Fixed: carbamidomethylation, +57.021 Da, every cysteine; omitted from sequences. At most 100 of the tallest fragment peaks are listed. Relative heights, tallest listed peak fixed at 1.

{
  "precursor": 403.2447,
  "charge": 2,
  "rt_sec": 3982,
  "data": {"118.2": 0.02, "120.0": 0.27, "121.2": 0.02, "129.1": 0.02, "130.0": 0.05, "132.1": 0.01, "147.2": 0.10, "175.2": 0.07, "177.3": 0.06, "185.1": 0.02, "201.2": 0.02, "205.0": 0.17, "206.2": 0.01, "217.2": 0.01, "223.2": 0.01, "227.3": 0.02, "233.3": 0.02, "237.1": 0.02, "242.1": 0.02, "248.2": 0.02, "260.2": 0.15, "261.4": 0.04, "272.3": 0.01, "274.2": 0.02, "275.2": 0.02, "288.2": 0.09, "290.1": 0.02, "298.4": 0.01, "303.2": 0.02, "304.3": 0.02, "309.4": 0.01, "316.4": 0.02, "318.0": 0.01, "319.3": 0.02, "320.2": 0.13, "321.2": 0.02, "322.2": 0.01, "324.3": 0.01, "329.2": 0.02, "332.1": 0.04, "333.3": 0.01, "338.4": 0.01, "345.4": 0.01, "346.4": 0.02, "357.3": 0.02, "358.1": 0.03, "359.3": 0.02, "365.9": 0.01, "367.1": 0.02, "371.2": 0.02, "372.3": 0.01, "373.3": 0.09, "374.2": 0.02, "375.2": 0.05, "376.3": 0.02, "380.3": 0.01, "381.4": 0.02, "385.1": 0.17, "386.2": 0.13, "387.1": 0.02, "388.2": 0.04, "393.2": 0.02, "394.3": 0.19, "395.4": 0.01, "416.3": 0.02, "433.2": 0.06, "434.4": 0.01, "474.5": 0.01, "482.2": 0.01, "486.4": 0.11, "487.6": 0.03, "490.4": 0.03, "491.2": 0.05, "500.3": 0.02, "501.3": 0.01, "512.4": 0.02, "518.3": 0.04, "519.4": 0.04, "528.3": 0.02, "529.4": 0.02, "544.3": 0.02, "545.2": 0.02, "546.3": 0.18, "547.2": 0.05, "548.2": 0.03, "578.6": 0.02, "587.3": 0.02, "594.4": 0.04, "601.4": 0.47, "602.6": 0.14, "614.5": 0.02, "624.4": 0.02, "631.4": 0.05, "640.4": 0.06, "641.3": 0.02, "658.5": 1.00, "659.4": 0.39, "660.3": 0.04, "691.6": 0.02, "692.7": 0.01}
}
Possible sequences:
- FGDLIIK: 0.95
Molecular formula: C39H64N8O10
Calculated monoisotopic mass: 804.4745 Da
Error: +0.4 ppm
Backbone bonds with an ion: 6 of 6
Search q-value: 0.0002
Measured neutral mass: 804.475 Da
Labelled peaks: 147.2 (y1), 260.2 (y2), 373.3 (y3), 486.4 (y4), 601.4 (y5), 658.5 (y6), 205.0 (b2), 320.2 (b3), 433.2 (b4), 546.3 (b5), 640.4 (y6-H2O), 528.3 (b5-H2O), 518.3 (a5), 631.4 (a6), 394.3 (parent-H2O++), 374.2 (y3 iso1), 487.6 (y4 iso1), 547.2 (b5 iso1), 641.3 (y6-H2O iso1)

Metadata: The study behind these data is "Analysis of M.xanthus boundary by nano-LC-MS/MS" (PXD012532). Sample origin: Myxococcus xanthus DK 1622. Recorded for this sample: strain: DK1622; material: colony cells from interaction zone; medium: CTT agar (1.5%); pairing: wild type with wild type (non-boundary); genotype: wild type. Digest: trypsin. MS instrument: LTQ Orbitrap Velos | fragmentation: CID. Low-resolution MS/MS; allow 0.5 m/z on fragment masses.